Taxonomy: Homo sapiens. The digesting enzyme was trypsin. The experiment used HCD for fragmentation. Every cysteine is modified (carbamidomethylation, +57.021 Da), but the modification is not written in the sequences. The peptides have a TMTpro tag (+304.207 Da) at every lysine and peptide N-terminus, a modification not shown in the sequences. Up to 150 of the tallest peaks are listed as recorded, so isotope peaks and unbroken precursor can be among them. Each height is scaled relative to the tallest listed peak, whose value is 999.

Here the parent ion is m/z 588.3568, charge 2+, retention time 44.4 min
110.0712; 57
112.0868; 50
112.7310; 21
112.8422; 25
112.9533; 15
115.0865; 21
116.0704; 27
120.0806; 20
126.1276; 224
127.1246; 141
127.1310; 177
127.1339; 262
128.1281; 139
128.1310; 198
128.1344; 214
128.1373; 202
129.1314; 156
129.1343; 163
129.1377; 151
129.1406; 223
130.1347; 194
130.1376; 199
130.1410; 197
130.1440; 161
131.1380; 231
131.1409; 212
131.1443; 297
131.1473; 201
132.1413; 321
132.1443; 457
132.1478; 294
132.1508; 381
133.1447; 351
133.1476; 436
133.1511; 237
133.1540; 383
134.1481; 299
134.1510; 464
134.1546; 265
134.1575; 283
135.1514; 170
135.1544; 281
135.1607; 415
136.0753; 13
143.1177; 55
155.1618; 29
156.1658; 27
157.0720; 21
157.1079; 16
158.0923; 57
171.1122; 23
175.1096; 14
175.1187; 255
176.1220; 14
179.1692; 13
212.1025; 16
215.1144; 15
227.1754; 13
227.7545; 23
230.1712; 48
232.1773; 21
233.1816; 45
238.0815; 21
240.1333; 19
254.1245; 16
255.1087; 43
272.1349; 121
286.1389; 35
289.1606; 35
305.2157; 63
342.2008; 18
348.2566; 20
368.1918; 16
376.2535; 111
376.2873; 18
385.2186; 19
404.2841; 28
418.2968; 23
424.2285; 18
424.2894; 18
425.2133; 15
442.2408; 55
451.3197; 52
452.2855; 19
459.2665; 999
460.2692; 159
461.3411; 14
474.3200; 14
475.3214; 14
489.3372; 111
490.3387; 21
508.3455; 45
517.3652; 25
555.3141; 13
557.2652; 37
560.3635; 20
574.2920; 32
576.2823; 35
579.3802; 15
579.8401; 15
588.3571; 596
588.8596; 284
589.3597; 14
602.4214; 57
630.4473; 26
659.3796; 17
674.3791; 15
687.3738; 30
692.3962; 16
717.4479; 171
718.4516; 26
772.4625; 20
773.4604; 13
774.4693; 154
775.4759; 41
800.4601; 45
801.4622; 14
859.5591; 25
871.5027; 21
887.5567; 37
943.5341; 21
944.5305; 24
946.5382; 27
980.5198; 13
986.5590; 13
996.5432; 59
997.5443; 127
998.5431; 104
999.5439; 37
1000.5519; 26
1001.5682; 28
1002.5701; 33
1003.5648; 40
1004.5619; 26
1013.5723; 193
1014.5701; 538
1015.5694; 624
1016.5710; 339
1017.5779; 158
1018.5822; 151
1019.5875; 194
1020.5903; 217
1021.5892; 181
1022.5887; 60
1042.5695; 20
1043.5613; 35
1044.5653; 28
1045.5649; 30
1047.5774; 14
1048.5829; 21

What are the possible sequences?
ALLDGLNR, confident

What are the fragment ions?
459.2665 is y4+, 588.3571 is precursor++, 134.1510 is reporter, 132.1443 is reporter, 133.1476 is reporter, 135.1607 is reporter, 133.1540 is reporter, 132.1508 is reporter, 133.1447 is reporter, 132.1413 is reporter, 134.1481 is reporter, 131.1443 is reporter, 132.1478 is reporter, 588.8596 is precursor++ 13C, 134.1575 is reporter, 135.1544 is reporter, 134.1546 is reporter, 127.1339 is reporter, 175.1187 is y1+, 133.1511 is reporter, 131.1380 is reporter, 126.1276 is reporter, 129.1406 is reporter, 128.1344 is reporter, 131.1409 is reporter, 128.1373 is reporter, 131.1473 is reporter, 130.1376 is reporter, 128.1310 is reporter, 130.1410 is reporter, 130.1347 is reporter, 127.1310 is reporter, 717.4479 is b4+, 135.1514 is reporter, 129.1343 is reporter, 130.1440 is reporter, 460.2692 is y4+ 13C, 129.1314 is reporter, 774.4693 is b5+, 129.1377 is reporter, 127.1246 is reporter, 128.1281 is reporter, 272.1349 is y2-NH3+, 376.2535 is b1+, 489.3372 is b2+, 305.2157 is cleaved tag, 158.0923 is y1-NH3+, 602.4214 is b3+, 442.2408 is y4-NH3+, 112.0868 is R-NH3 immonium, 800.4601 is y7+, 775.4759 is b5+ 13C, 557.2652 is y5-NH3+, 887.5567 is b6+, 286.1389 is internal LDG, 289.1606 is y2+, 574.2920 is y5+, 687.3738 is y6+, 718.4516 is b4+ 13C, 859.5591 is a6+, 490.3387 is b2+ 13C, 348.2566 is a1+, 385.2186 is y3-NH3+, 342.2008 is internal LLD, 157.1079 is y1-H2O+, 579.8401 is precursor-NH3++, 461.3411 is a2+, 176.1220 is y1+ 13C, 801.4622 is y7+ 13C, 589.3597 is precursor++ 13C2

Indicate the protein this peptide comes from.
Cytoplasmic tRNA 2-thiolation protein 1 (CTU1, Q7Z7A3), residues 303 to 310.

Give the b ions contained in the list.
b1, b2, b3, b4, b5 and b6.

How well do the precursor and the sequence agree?
theoretical_mz=588.3570; error=-0.4 ppm.

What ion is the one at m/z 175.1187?
For m/z 175.1187, the assignment is y1+: the last residue (R), charge 1+.